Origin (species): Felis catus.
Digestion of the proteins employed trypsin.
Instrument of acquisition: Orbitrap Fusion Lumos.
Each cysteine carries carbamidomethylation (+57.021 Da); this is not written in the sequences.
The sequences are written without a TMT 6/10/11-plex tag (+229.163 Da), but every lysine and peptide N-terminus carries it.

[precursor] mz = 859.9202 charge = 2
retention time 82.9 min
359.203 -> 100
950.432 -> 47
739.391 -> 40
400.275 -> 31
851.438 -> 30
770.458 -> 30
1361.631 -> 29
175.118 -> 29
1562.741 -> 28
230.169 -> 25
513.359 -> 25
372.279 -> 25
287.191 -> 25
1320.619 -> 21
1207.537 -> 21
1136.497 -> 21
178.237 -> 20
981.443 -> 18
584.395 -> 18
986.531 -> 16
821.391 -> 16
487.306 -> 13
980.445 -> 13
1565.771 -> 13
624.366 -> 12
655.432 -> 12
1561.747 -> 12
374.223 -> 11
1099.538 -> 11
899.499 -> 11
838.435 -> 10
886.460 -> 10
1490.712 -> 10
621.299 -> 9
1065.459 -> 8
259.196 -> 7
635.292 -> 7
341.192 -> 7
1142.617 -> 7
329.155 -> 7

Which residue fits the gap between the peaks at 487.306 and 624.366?
gap=137.060; residue=histidine (H); residue mass=137.059

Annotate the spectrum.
{"y1": 175.12, "whole tag": 230.17, "a1": 259.20, "b1": 287.19, "y3-H2O": 341.19, "y3": 359.20, "b2": 374.22, "b3": 487.31, "y5": 621.30, "b4": 624.37, "b5": 739.39, "b6": 886.46, "y8": 980.45}

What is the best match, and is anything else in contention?
GSIHDFPDFDPSR
Certainty: secure

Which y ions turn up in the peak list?
y1, y3, y5 and y8.